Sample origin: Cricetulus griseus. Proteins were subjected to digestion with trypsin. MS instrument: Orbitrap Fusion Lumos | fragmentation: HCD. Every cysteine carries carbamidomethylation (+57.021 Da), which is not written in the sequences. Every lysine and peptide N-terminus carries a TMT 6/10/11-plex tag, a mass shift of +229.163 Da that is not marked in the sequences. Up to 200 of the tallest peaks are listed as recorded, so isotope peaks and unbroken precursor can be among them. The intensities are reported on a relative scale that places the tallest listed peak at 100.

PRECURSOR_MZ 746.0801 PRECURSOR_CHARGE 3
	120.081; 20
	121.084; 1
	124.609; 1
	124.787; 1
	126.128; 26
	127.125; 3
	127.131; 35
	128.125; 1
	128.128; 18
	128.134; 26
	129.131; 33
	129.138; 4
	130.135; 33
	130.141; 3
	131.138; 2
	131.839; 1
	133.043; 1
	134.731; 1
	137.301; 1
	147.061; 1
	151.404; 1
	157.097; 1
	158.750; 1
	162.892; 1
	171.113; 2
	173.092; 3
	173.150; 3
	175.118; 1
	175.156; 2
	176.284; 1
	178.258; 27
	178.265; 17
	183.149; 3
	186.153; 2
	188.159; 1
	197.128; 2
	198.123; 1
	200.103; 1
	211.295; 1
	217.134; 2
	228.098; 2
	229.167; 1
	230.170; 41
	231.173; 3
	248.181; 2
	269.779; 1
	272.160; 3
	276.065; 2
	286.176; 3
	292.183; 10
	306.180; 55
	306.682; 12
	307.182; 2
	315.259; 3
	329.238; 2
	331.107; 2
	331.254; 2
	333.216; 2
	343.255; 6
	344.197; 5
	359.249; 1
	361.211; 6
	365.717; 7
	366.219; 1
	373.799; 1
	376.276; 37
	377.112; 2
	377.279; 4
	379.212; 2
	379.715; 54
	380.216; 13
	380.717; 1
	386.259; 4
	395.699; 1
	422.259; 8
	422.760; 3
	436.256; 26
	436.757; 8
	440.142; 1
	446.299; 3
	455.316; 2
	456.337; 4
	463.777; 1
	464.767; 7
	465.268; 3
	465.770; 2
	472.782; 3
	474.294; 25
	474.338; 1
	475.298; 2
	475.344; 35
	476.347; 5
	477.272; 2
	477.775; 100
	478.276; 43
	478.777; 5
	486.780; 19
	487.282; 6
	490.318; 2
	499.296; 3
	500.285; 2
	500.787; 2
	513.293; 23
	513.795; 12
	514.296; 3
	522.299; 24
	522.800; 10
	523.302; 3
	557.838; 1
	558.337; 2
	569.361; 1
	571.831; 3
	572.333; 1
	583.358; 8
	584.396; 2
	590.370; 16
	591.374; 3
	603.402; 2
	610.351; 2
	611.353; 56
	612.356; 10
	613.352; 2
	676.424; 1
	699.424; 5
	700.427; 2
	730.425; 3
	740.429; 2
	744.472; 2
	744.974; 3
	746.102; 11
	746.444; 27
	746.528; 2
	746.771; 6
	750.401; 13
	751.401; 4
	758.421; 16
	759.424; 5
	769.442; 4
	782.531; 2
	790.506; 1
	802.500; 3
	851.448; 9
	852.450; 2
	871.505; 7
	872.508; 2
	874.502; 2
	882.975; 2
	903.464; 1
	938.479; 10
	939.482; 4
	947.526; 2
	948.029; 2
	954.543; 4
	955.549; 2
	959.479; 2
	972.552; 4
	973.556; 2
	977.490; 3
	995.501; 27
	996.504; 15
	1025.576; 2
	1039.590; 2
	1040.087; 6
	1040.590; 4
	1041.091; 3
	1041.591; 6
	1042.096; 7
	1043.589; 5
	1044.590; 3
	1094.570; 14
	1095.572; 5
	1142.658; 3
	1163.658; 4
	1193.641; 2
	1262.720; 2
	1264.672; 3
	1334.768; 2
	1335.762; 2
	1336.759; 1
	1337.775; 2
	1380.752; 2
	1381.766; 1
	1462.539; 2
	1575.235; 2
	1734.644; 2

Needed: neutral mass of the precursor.
Applying (m/z − 1.00728) × 3 yields 2235.218 Da.

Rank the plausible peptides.
1. MLHFLTAVVGSTCDVK	99%

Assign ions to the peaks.
y1: 376.276
y2: 475.344
y3: 590.370
y4: 750.401
y5: 851.448
y6: 938.479
y7: 995.501
y8: 1094.570
y9: 1193.641
y10: 1264.672
b1: 361.211
b2: 474.294
b3: 611.353
b3++: 306.180
b4: 758.421
b4++: 379.715
b5: 871.505
b5++: 436.256
b6: 972.552
b6++: 486.780
b7: 1043.589
b7++: 522.299
b8: 1142.658
b8++: 571.831
y1-NH3: 359.249
y7-H2O: 977.490
b6-H2O: 954.543
b6-H2O++: 477.775
b7-H2O: 1025.576
b7-H2O++: 513.293
a1: 333.216
a2: 446.299
a3: 583.358
a4: 730.425
int VG: 157.097
int AV: 171.113
int TA: 173.092
int TAV: 272.160
int CD: 276.065
int LTA: 286.176
int TCD: 377.112
immonium F: 120.081
immonium C(cam): 133.043
cleaved tag: 230.170
tag reporter: 126.128
tag reporter: 127.125
tag reporter: 127.131
tag reporter: 128.125
tag reporter: 128.128
tag reporter: 128.134
tag reporter: 129.131
tag reporter: 129.138
tag reporter: 130.135
tag reporter: 130.141
tag reporter: 131.138
immonium F iso1: 121.084
cleaved tag iso1: 231.173
b3++ iso1: 306.682
b3++ iso2: 307.182
y1 iso1: 377.279
b4++ iso1: 380.216
b4++ iso2: 380.717
b5++ iso1: 436.757
b2 iso1: 475.298
y2 iso1: 476.347
b6-H2O++ iso1: 478.276
b6-H2O++ iso2: 478.777
b6++ iso1: 487.282
b7-H2O++ iso1: 513.795
b7-H2O++ iso2: 514.296
b7++ iso1: 522.800
b7++ iso2: 523.302
b8++ iso1: 572.333
y3 iso1: 591.374
b3 iso1: 612.356
y4 iso1: 751.401
b4 iso1: 759.424
y5 iso1: 852.450
b5 iso1: 872.508
y6 iso1: 939.482
b6-H2O iso1: 955.549
b6 iso1: 973.556
y7 iso1: 996.504
b7 iso1: 1044.590
y8 iso1: 1095.572

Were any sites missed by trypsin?
Zero missed sites.